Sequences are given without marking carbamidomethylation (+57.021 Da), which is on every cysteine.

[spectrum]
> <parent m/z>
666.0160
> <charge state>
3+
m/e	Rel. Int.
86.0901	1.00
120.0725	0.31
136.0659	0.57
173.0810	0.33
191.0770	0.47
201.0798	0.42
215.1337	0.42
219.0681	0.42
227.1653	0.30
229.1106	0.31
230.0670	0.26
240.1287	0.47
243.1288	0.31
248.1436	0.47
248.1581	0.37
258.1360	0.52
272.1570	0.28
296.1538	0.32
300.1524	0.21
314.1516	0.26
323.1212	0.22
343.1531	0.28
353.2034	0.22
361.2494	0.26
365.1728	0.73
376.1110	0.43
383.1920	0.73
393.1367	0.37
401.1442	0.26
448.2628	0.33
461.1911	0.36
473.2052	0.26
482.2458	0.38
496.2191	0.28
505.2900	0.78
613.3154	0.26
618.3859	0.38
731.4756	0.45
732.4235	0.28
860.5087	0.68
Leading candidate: EAISMVYNDIELLGSITK
Posterior probability: 90%
Calculated monoisotopic mass: 1995.0234 Da | Explained intensity: 23% | Cleavages seen: 6 of 17 | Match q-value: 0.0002 | Protein's organism: Bacillus subtilis | Precursor neutral mass: 1995.026 Da
Peak assignments:
  505.29 y5
  383.19 b4-18
  860.51 y8
  731.48 y7
  618.39 y6
  248.16 y2
  361.25 y3

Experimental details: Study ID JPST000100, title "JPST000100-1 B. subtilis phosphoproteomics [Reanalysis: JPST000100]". Organism(s): Bacillus subtilis. Cleaved with trypsin. Data were collected on TripleTOF 5600.